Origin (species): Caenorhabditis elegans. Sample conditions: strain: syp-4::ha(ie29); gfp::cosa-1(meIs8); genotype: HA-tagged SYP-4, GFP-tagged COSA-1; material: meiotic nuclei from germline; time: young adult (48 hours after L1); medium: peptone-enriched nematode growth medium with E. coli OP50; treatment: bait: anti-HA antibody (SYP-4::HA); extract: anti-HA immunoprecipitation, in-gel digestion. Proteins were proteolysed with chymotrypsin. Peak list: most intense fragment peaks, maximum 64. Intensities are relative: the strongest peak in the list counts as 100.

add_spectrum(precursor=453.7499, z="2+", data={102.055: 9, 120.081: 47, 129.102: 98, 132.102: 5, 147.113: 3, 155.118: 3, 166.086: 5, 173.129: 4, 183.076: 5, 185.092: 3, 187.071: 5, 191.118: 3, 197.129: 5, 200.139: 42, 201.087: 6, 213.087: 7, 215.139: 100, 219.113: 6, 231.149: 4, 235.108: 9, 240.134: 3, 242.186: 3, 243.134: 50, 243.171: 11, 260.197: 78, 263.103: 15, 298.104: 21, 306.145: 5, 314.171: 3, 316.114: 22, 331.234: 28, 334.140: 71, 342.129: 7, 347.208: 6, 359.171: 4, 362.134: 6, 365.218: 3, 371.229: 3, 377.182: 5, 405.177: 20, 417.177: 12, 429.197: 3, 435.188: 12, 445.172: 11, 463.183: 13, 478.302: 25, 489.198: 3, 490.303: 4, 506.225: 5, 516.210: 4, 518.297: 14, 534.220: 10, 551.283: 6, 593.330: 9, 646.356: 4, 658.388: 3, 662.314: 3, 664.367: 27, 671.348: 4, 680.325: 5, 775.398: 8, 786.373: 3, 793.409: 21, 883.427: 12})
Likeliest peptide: IEADFAKL, firm
Chemical formula: C42H67N9O13
Cleavages seen: 7 of 7
Source protein: Large ribosomal subunit protein uL3 (rpl-3, P50880)
Protein positions: 146-153
Species: Caenorhabditis elegans
Precursor neutral mass: 905.485 Da
Peak labels: 215.139 = a2, 260.197 = y2, 334.140 = int ADF, 243.134 = b2, 120.081 = immonium F, 200.139 = int AK, 331.234 = y3, 664.367 = y6, 478.302 = y4, 316.114 = int EAD, 298.104 = int EAD-H2O, 793.409 = y7, 405.177 = int ADFA, 263.103 = int DF, 463.183 = int EADF, 243.171 = y2-NH3, 593.330 = y5, 235.108 = int DF-CO, 102.055 = immonium E, 775.398 = b7, 347.208 = int FAK, 219.113 = int FA, 201.087 = int EA, 132.102 = y1, 183.076 = int EA-H2O, 187.071 = int AD, 646.356 = y6-H2O, 242.186 = y2-H2O, 191.118 = int FA-CO, 429.197 = b4, 314.171 = b3